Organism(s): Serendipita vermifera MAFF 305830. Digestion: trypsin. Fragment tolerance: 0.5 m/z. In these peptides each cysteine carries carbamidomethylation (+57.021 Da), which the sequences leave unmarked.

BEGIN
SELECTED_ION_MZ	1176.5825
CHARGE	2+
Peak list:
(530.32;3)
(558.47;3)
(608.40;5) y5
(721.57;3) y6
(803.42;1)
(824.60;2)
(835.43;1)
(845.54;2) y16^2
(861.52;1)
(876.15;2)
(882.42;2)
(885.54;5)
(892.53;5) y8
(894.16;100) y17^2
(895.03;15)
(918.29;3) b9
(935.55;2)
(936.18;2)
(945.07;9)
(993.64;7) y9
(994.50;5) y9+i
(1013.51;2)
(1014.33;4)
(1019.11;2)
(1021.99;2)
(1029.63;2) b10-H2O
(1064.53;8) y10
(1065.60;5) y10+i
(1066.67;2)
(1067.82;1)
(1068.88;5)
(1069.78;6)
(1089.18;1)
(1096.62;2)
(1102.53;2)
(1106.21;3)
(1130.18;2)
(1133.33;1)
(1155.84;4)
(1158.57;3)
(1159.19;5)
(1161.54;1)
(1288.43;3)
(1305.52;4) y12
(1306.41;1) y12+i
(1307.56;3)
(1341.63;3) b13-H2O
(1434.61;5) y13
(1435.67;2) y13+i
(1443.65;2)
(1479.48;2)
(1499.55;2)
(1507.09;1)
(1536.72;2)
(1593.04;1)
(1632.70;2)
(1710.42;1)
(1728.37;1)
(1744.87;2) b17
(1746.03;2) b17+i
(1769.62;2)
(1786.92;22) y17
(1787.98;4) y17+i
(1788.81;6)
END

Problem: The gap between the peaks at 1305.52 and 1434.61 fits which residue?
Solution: The gap is 129.09, which matches glutamate (E), residue mass 129.04.

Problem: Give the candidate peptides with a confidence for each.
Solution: SETFTPPSAEIQATGNIQYAAR, 0.99

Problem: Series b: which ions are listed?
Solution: b9 and b17.

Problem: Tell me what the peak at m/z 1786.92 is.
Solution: The peak at m/z 1786.92 belongs to y17, i.e. the last 17 residues (PPSAEIQATGNIQYAAR), charge 1+.

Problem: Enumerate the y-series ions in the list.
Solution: y5, y6, y8, y9, y10, y12, y13, y16 and y17.